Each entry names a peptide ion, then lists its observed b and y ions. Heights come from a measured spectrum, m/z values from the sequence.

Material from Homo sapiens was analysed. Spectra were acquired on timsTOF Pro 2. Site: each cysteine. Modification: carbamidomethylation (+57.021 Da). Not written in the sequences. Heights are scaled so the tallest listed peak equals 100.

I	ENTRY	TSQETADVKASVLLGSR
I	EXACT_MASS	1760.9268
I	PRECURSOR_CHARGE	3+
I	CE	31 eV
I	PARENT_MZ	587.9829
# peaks
319.172: 66 (y3)
432.257: 59 (y4)
446.188: 36 (b4)
465.790: 34 (y9²⁺)
515.324: 31 (y10²⁺)
545.341: 66 (y5)
572.838: 17 (y11²⁺)
644.409: 62 (y6)
658.880: 33 (y13²⁺)
723.402: 100 (y14²⁺)
731.441: 72 (y7)
787.431: 44 (y15²⁺)
802.478: 55 (y8)
830.947: 34 (y16²⁺)
930.573: 44 (y9)
1029.641: 73 (y10)
1144.668: 72 (y11)
//

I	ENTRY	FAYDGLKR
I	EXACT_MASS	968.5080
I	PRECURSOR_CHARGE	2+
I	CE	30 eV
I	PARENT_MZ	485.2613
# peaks
303.214: 18 (y2)
416.298: 37 (y3)
473.319: 100 (y4)
497.203: 27 (b4)
588.346: 55 (y5)
751.410: 51 (y6)
822.447: 68 (y7)
//

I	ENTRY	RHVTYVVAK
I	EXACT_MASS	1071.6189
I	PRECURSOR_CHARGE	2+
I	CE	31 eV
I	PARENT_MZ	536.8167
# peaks
393.236: 31 (b3)
494.283: 29 (b4)
657.347: 100 (b5)
756.415: 60 (b6)
855.484: 95 (b7)
926.521: 53 (b8)
//

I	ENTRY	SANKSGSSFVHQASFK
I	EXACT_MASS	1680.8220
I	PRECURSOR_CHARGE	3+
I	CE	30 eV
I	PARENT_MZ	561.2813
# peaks
273.119: 45 (b3)
294.181: 48 (y2)
359.188: 57 (y6²⁺)
381.213: 79 (y3)
401.214: 12 (b4)
408.722: 21 (y7²⁺)
452.250: 35 (y4)
482.256: 45 (y8²⁺)
525.772: 20 (y9²⁺)
551.767: 100 (b11²⁺)
580.309: 38 (y5)
597.799: 34 (y11²⁺)
615.797: 65 (b12²⁺)
632.300: 19 (b7)
641.315: 12 (y12²⁺)
705.362: 34 (y13²⁺)
717.368: 38 (y6)
719.332: 38 (b8)
816.436: 68 (y7)
866.400: 37 (b9)
965.469: 48 (b10)
1102.528: 36 (b11)
1281.622: 21 (y12)
//

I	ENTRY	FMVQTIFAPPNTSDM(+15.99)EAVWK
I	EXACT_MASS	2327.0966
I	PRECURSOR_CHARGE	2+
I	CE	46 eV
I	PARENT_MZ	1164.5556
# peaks
333.192: 100 (y2)
506.243: 84 (b4)
607.291: 20 (b5)
632.340: 24 (y5)
720.375: 45 (b6)
867.443: 20 (b7)
938.480: 76 (b8)
981.435: 94 (y8)
1293.578: 25 (y11)
1390.631: 88 (y12)
1461.668: 22 (y13)
1608.736: 43 (y14)
//

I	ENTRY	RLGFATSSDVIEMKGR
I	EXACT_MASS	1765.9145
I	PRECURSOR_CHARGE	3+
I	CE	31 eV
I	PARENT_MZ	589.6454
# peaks
327.214: 28 (b3)
360.235: 79 (y3)
468.233: 72 (b9²⁺)
474.253: 12 (y8²⁺)
491.276: 100 (y4)
545.319: 48 (b5)
620.318: 85 (y5)
646.367: 78 (b6)
733.399: 65 (b7)
733.403: 13 (y6)
820.431: 12 (b8)
832.471: 25 (y7)
935.458: 28 (b9)
1034.526: 15 (b10)
//